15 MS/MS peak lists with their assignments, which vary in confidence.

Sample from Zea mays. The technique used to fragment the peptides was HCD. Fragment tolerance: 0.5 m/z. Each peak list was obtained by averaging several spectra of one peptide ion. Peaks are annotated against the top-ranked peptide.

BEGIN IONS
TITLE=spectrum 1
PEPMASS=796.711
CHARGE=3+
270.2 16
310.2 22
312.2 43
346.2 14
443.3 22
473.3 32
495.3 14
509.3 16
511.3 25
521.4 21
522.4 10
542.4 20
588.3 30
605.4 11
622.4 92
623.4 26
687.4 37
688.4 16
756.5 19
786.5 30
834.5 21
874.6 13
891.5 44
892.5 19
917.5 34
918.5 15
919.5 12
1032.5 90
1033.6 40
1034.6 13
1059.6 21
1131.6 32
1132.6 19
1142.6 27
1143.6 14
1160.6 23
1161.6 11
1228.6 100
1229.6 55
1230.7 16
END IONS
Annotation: 310.2 -> y2, 473.3 -> y3, 588.3 -> y4, 687.4 -> y5, 786.5 -> y6, 917.5 -> y7, 1032.5 -> y8, 1131.6 -> y9, 1228.6 -> y10, 622.4 -> b5, 834.5 -> b7, 891.5 -> b8, 1059.6 -> b10, 1160.6 -> b11, 605.4 -> b5-NH3, 521.4 -> b10-H2O^2, 1142.6 -> b11-H2O, 623.4 -> b5 isotope, 688.4 -> y5 isotope, 892.5 -> b8 isotope, 918.5 -> y7 isotope, 1033.6 -> y8 isotope, 1132.6 -> y9 isotope, 1143.6 -> b11-H2O isotope, 1161.6 -> b11 isotope, 1229.6 -> y10 isotope
Peptide: LNEHQPN(deam)GPATPVDMVVDYYK
Conf.: medium, 75%
Also possible: LN(deam)EHQPNGPATPVDMVVDYYK (very low, 20%); LNEHQ(deam)PNGPATPVDMVVDYYK (very low, 5%)
Positional isomers that this scan does not fully resolve.
From protein: Polyamine oxidase 1 (MPAO1, O64411)
Organism: Zea mays

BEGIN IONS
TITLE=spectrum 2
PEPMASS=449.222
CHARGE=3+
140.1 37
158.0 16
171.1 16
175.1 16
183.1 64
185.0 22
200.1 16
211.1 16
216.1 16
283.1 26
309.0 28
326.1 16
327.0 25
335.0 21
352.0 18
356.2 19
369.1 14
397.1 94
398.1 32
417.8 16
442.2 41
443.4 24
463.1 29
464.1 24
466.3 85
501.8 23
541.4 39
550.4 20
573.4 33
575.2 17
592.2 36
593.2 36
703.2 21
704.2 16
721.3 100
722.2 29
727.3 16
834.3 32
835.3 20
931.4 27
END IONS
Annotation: 463.1 -> y3, 592.2 -> y4, 721.3 -> y5, 834.3 -> y6, 417.8 -> y6^2, 931.4 -> y7, 466.3 -> y7^2, 501.8 -> y8^2, 335.0 -> y8^3, 442.2 -> b8^2, 575.2 -> y4-NH3, 703.2 -> y5-H2O, 326.1 -> b3-H2O, 327.0 -> b3-NH3, 397.1 -> b4-H2O, 398.1 -> b4-H2O isotope, 722.2 -> y5 isotope, 835.3 -> y6 isotope
Peptide: QTNAPIEEC(cam)RK
Conf.: high, 99%
Molecular formula: C54H92N18O20S
Calculated monoisotopic mass: 1344.6456 Da
Intensity explained: 55%
From protein: NADP-dependent malic enzyme, chloroplastic (MOD1, P16243)
Organism: Zea mays

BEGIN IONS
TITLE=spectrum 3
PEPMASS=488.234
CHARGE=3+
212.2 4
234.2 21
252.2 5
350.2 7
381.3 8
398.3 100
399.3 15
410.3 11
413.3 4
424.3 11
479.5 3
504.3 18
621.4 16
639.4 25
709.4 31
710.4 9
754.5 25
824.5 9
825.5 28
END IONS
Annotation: 709.4 -> y5, 824.5 -> y6, 398.3 -> b3, 639.4 -> b6, 754.5 -> b7, 825.5 -> b8, 234.2 -> b2-NH3, 381.3 -> b3-NH3, 621.4 -> y4-NH3 or b6-H2O, 399.3 -> b3 isotope, 710.4 -> y5 isotope
Peptide: LHFPGSDAYWNR
Conf.: fairly high, 90%
Molecular formula: C68H91N19O18
Calculated monoisotopic mass: 1461.6789 Da
Intensity explained: 82%

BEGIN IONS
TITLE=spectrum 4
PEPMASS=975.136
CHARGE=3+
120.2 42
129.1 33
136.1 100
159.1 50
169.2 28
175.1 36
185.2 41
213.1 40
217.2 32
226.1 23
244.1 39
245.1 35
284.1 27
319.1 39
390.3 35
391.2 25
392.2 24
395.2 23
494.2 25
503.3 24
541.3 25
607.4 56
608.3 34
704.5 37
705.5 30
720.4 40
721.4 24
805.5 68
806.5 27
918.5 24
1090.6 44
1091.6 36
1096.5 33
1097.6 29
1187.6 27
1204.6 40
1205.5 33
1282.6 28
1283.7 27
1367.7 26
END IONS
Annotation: 175.1 -> y1, 319.1 -> y3, 390.3 -> y4, 503.3 -> y5, 704.5 -> y7, 805.5 -> y8, 918.5 -> y9, 1090.6 -> y11, 1204.6 -> y12, 1367.7 -> y13, 1187.6 -> y12-NH3, 217.2 -> a2, 120.2 -> imm. F, 136.1 -> imm. Y, 806.5 -> y8 isotope, 1091.6 -> y11 isotope, 1205.5 -> y12 isotope
Peptide: LMFAQFSELVNEFYNN(deam)GLTSNLAGSR
Conf.: fairly high, 85%
Also possible: something unlisted (very low, 15%)
Molecular formula: C130H195N33O42S
Calculated monoisotopic mass: 2922.3858 Da
Intensity explained: 48%
From protein: Phenylalanine/tyrosine ammonia-lyase (PAL1, Q8VXG7)
Organism: Zea mays

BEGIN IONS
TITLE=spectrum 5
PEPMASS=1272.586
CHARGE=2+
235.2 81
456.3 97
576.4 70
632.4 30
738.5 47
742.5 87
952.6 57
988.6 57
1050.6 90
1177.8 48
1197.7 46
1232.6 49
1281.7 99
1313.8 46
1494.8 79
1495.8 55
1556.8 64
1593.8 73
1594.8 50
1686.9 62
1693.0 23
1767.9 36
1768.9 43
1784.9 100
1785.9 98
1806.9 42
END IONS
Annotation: 576.4 -> y6, 988.6 -> y10, 1232.6 -> y12, 1494.8 -> y14, 1593.8 -> y15, 1693.0 -> y16, 1806.9 -> y17, 738.5 -> b7, 1050.6 -> b10, 1197.7 -> b11, 1556.8 -> b14, 1784.9 -> b16, 742.5 -> y8-H2O, 1767.9 -> b16-NH3, 1495.8 -> y14 isotope, 1594.8 -> y15 isotope, 1768.9 -> b16-NH3 isotope, 1785.9 -> b16 isotope
Peptide: NNAGFPHNVVFDEDEVPSGVDASK
Conf.: fairly high, 90%
Molecular formula: C110H162N30O40
Calculated monoisotopic mass: 2543.1565 Da
Intensity explained: 68%

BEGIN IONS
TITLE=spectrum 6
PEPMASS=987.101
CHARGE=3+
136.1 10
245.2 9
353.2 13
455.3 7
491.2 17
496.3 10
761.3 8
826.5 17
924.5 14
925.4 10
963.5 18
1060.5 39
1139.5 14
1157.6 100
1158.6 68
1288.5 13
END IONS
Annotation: 491.2 -> y5, 963.5 -> y9, 1060.5 -> y10, 1157.6 -> y11, 1288.5 -> y12, 1139.5 -> y11-H2O, 353.2 -> b4-H2O, 1158.6 -> y11 isotope
Peptide: LGLSIDEDEAPEADTDMPPLEDDAGESK
Conf.: low, 60%
Also possible: something unlisted (low, 40%)

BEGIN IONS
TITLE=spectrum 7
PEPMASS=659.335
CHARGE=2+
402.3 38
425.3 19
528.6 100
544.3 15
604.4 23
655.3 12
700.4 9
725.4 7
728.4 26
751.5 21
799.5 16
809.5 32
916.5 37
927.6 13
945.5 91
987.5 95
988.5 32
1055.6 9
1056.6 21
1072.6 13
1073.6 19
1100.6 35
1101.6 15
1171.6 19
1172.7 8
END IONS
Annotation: 402.3 -> y4, 604.4 -> y6, 751.5 -> y7, 945.5 -> y9, 1073.6 -> y10, 916.5 -> b8, 987.5 -> b9, 1100.6 -> b10, 1171.6 -> b11, 927.6 -> y9-H2O, 1055.6 -> y10-H2O, 1056.6 -> y10-NH3, 1072.6 -> a10, 988.5 -> b9 isotope, 1101.6 -> b10 isotope, 1172.7 -> b11 isotope
Peptide: LMQHGFSDAIAK
Conf.: high, 99%
Molecular formula: C58H92N16O17S
Calculated monoisotopic mass: 1316.6547 Da
Intensity explained: 67%
From protein: Triose phosphate/phosphate translocator, chloroplastic (TPT, P49133)
Organism: Zea mays

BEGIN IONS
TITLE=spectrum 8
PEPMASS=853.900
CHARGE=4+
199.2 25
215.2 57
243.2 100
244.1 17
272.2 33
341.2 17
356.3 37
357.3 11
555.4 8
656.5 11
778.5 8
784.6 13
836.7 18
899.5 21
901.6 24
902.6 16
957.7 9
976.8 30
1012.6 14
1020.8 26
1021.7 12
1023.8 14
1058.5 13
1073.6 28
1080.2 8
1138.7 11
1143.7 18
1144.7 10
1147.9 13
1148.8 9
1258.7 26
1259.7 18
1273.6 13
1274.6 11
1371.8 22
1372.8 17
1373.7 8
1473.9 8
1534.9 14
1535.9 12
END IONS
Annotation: 341.2 -> y3, 555.4 -> y5, 656.5 -> y6, 784.6 -> y7, 899.5 -> y8, 1012.6 -> y9, 1143.7 -> y10, 1258.7 -> y11, 1371.8 -> y12, 1534.9 -> y13, 836.7 -> y14^2, 1147.9 -> y20^2, 243.2 -> b2, 356.3 -> b3, 1138.7 -> y20-H2O^2, 215.2 -> a2, 357.3 -> b3 isotope, 1144.7 -> y10 isotope, 1259.7 -> y11 isotope, 1372.8 -> y12 isotope, 1535.9 -> y13 isotope
Peptide: LELINGGMC(cam)MHDEAAVHYIDMIDQTTLGHK
Conf.: high, 99%
Molecular formula: C145H230N40O47S4
Calculated monoisotopic mass: 3411.5720 Da
Intensity explained: 60%

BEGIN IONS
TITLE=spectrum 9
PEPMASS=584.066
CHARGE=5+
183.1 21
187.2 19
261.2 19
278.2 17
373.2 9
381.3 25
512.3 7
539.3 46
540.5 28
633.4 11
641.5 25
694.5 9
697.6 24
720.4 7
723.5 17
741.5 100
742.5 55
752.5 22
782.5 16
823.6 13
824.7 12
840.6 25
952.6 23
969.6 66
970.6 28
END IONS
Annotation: 381.3 -> y3, 539.3 -> y5, 741.5 -> y7, 840.6 -> y8, 969.6 -> y9, 823.6 -> y8-NH3, 952.6 -> y9-NH3, 697.6 -> b13-H2O^2, 373.2 -> a4, 723.5 -> y7-H2O or y18-H2O^3, 742.5 -> y7 isotope, 970.6 -> y9 isotope
Peptide: LATDGTGDHHGWYC(cam)NYVEVTTTGPHK
Conf.: low, 60%
Also possible: something unlisted (low, 40%)

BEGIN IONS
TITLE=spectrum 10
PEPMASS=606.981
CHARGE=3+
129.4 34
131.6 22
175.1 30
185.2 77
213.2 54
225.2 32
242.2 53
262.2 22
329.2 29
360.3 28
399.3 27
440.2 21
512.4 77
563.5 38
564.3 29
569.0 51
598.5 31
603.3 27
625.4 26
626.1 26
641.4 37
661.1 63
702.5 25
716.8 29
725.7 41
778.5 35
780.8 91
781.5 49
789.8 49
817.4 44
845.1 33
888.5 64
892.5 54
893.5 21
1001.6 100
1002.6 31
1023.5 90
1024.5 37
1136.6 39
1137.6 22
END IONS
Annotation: 175.1 -> y1, 262.2 -> y2, 131.6 -> y2^2, 399.3 -> y3, 641.4 -> y5, 778.5 -> y6, 892.5 -> y7, 1023.5 -> y8, 1136.6 -> y9, 569.0 -> y9^2, 625.4 -> y10^2, 661.1 -> y11^2, 725.7 -> y12^2, 789.8 -> y13^2, 242.2 -> b2, 225.2 -> b2-NH3, 512.4 -> y4 or y8^2, 716.8 -> y12-H2O^2 or y12-NH3^2, 893.5 -> y7 isotope, 1024.5 -> y8 isotope, 1137.6 -> y9 isotope
Peptide: LQQEALIMNHELHSR
Conf.: high, 99%
Molecular formula: C77H127N25O24S
Calculated monoisotopic mass: 1817.9207 Da
Intensity explained: 51%

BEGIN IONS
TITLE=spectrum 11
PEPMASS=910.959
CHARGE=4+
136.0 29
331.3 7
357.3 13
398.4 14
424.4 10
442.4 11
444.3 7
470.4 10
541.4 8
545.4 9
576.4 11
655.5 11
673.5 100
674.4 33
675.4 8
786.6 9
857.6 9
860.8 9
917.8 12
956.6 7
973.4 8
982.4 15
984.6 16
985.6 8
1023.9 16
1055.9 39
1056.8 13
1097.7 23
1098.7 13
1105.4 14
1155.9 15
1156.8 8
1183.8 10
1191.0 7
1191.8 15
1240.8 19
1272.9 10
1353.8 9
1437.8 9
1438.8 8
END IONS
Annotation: 576.4 -> y6, 673.5 -> y7, 786.6 -> y8, 857.6 -> y9, 956.6 -> y10, 860.8 -> y16^2, 917.8 -> y17^2, 982.4 -> y18^2, 1055.9 -> y19^2, 1105.4 -> y20^2, 1155.9 -> y21^2, 1191.0 -> y22^2, 1272.9 -> y23^2, 442.4 -> b5, 541.4 -> b6, 984.6 -> b11, 1097.7 -> b12, 424.4 -> b5-H2O, 674.4 -> y7 isotope, 985.6 -> b11 isotope, 1098.7 -> b12 isotope
Peptide: LGVGDVITGGDLYATVFENTLM(ox)QHHVALPPGSMGK
Conf.: fairly high, 90%
Molecular formula: C161H254N42O50S2
Calculated monoisotopic mass: 3639.8065 Da
Intensity explained: 63%
From protein: V-type proton ATPase catalytic subunit A (P49087)
Organism: Zea mays

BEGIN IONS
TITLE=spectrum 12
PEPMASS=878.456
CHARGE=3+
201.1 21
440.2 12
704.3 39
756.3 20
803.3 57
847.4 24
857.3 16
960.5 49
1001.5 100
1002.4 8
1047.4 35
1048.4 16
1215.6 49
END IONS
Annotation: 847.4 -> y7, 960.5 -> y8, 1047.4 -> b10, 704.3 -> a7, 1048.4 -> b10 isotope
Peptide: LGPGM(ox)M(ox)ITVDLQTGQVLENTEVKK
Conf.: low, 60%
Also possible: something unlisted (low, 40%)

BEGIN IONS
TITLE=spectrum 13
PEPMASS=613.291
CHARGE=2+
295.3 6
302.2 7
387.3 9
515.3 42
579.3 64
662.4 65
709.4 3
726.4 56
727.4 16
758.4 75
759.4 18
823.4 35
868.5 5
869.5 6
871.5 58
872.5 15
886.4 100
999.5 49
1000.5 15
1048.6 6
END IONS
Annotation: 579.3 -> y5, 726.4 -> y6, 886.4 -> y7, 999.5 -> y8, 709.4 -> y6-NH3, 868.5 -> y7-H2O, 869.5 -> y7-NH3, 727.4 -> y6 isotope, 1000.5 -> y8 isotope
Peptide: LLIC(cam)M(ox)GEAM(ox)R
Conf.: fairly high, 90%
Molecular formula: C49H88N14O16S3
Calculated monoisotopic mass: 1224.5665 Da
Intensity explained: 48%

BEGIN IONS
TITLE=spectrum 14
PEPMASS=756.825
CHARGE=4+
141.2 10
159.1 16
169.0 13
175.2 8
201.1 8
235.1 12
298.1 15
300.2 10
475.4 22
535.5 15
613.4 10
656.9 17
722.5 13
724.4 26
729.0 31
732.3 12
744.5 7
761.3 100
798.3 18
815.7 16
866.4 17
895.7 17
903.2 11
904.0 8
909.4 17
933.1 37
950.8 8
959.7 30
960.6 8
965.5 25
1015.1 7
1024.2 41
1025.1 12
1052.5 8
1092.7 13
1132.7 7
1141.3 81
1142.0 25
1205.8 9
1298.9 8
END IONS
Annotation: 175.2 -> y1, 475.4 -> y3, 535.5 -> y8^2, 656.9 -> y10^2, 722.5 -> y11^2, 815.7 -> y12^2, 895.7 -> y13^2, 959.7 -> y14^2, 1024.2 -> y15^2, 1092.7 -> y16^2, 729.0 -> y16^3, 1141.3 -> y17^2, 761.3 -> y17^3, 1205.8 -> y18^2, 1298.9 -> y19^2, 866.4 -> y19^3, 909.4 -> y20^3, 933.1 -> y21^3, 965.5 -> y22^3, 300.2 -> b3, 744.5 -> b6, 1052.5 -> y8-NH3, 1015.1 -> y15-H2O^2, 201.1 -> a2, 159.1 -> imm. W
Peptide: MPAEWEPHEQC(cam)WMGWPERPDNWR
Conf.: high, 99%
Molecular formula: C135H182N38O37S3
Calculated monoisotopic mass: 3023.2690 Da
Intensity explained: 75%

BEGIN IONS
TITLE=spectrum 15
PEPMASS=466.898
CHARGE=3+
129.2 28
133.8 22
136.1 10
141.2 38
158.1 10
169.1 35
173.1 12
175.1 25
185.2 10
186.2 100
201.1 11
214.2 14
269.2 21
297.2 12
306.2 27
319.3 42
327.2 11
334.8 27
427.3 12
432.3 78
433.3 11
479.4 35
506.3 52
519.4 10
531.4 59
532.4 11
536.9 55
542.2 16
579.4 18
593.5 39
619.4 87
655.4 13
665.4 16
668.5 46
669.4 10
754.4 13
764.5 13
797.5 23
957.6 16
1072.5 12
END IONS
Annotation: 175.1 -> y1, 319.3 -> y3, 432.3 -> y4, 531.4 -> y5, 668.5 -> y6, 334.8 -> y6^2, 797.5 -> y7, 957.6 -> y8, 479.4 -> y8^2, 1072.5 -> y9, 536.9 -> y9^2, 593.5 -> y10^2, 214.2 -> b2, 327.2 -> b3, 158.1 -> y1-NH3, 186.2 -> a2, 433.3 -> y4 isotope, 532.4 -> y5 isotope, 669.4 -> y6 isotope
Peptide: NVLDC(cam)EHVLGSR
Conf.: high, 99%
Molecular formula: C57H95N19O20S
Calculated monoisotopic mass: 1397.6721 Da
Intensity explained: 57%